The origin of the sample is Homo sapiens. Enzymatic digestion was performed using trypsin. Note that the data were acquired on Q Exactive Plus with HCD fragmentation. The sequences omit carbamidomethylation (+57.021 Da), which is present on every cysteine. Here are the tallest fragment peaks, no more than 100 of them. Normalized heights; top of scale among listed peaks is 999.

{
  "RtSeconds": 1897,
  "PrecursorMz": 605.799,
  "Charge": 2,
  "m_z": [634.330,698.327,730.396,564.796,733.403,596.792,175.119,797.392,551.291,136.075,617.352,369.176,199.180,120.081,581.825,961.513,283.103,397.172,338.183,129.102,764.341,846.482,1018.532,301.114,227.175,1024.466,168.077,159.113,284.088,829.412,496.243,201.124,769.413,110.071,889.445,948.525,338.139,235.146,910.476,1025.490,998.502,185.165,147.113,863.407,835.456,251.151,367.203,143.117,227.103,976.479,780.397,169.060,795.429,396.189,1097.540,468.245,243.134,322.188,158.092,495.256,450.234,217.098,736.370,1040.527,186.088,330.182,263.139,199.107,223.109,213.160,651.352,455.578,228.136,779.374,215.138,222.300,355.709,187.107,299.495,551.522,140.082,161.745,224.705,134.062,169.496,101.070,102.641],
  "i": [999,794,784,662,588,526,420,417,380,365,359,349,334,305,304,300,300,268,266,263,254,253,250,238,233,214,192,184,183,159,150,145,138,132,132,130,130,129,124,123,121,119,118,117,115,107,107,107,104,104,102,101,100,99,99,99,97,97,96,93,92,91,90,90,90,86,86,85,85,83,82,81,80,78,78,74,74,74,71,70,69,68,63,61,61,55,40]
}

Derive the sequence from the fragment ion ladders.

The neutral mass is 1209.583 Da for the 2+ precursor at m/z 605.799.

We read the y series from the C-terminus, starting from water plus a proton (19.018):
y1 175.119: +156.101 = R
y2 338.183: +163.064 = Y
y4 551.291: +213.108 = possibly G + R, or N + V (order not shown)
y5 698.327: +147.036 = M(+15.99)
y6 797.392: +99.065 = V
y7 910.476: +113.084 = L/I
y8 1025.490: +115.014 = D
Last y -> MH+ (whole peptide): 185.10 = possibly G + K (order not shown)

Reading from the N-terminal end, the b series starts at a proton (1.007):
b2 186.088: +185.081 = possibly A + N, or G + Q (order not shown)
b3 301.114: +115.026 = D

Partial sequence: {185.081}DLVM[+15.9949]{213.108}YR. L = Leu or Ile.

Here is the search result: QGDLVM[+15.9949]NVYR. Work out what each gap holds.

185.081: QG, 185.080 by calculation
213.108: NV, 213.111 by calculation
Its calculated mass is 1209.581 Da, and the precursor gives 1209.583.

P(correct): 99%
Peak assignments:
| m/z | ion |
|---|---|
| 101.07 | a1 |
| 136.08 | Imm-Y |
| 158.09 | a2 |
| 168.08 | b2-H2O |
| 169.06 | b2-NH3 |
| 175.12 | y1 |
| 186.09 | b2 |
| 283.10 | b3-H2O |
| 284.09 | b3-NH3 |
| 301.11 | b3 |
| 338.18 | y2 |
| 396.19 | b4-H2O |
| 397.17 | b4-NH3 |
| 495.26 | b5-H2O |
| 496.24 | b5-NH3 |
| 551.29 | y4 |
| 596.79 | precursor-H2O++ |
| 634.33 | y5-CH4SO |
| 698.33 | y5 |
| 797.39 | y6 |
| 846.48 | y7-CH4SO |
| 910.48 | y7 |
| 961.51 | y8-CH4SO |
| 1018.53 | y9-CH4SO |
| 1025.49 | y8 |